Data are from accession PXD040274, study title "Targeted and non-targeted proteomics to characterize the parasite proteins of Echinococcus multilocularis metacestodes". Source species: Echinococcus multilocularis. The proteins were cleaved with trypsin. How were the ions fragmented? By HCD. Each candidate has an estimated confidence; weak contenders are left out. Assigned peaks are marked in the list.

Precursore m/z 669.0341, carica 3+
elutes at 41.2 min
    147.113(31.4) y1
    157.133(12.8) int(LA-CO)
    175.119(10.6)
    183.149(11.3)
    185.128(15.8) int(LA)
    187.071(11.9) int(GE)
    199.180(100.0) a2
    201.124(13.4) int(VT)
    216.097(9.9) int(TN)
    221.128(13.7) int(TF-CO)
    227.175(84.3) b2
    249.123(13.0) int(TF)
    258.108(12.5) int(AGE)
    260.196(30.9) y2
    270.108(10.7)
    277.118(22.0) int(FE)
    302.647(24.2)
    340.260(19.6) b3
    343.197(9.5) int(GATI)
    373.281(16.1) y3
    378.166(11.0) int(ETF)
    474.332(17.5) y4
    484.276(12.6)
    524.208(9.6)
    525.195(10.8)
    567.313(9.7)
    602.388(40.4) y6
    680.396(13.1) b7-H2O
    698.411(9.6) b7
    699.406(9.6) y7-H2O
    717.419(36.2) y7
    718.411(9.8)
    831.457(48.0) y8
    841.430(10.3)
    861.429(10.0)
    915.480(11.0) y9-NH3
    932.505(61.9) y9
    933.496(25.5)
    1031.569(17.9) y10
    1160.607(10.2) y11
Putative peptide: ILLAGETFEVTNDGATILK
Est. probability: 0.99
Molecular formula: C90H149N21O30
Error: +1.3 ppm
Intensity explained: 82%
Order not fixed by the main ion series: A4-T7, G14-A15